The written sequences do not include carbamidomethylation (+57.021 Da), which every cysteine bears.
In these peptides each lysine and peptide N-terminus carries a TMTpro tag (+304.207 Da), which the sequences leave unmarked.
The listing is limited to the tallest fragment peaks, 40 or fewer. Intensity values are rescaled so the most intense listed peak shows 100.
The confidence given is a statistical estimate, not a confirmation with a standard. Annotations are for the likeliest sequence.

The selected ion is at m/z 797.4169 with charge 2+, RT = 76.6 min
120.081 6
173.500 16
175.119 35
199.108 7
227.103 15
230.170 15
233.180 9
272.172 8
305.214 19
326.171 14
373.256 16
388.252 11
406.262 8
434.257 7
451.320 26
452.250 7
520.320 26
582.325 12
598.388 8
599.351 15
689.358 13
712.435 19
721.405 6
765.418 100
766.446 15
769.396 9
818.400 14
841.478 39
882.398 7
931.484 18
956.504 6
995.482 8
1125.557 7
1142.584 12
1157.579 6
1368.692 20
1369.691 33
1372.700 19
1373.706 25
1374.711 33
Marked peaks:
* 175.119 = y1+
* 373.256 = y3+
* 599.351 = y5+
* 712.435 = y6+
* 841.478 = y7+
* 956.504 = y8+
* 1142.584 = y9+
* 452.250 = b1+
* 882.398 = b4+
* 995.482 = b5+
* 582.325 = y5-NH3+
* 1125.557 = y9-NH3+
* 689.358 = b3-CH4SO+
* 818.400 = b4-CH4SO+
* 931.484 = b5-CH4SO+
* 1157.579 = b7-CH4SO+
* 765.418 = p-CH4SO++
* 326.171 = PEV internal
* 305.214 = cleaved tag
Call: M[+15.9949]WDELPEVVR
Estimated confidence: almost certain, 99%
Theoretical neutral mass: 1592.8193 Da
Bonds covered: 7 of 9
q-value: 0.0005
Source protein: D-beta-hydroxybutyrate dehydrogenase, mitochondrial (Bdh1, P29147)
Residues whose order the peaks leave open: P6-E7

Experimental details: Organism: Rattus norvegicus. Sample details: material: whole brain. Digestion enzyme: trypsin. For these measurements the instrument was Orbitrap Fusion and fragmentation was done by HCD.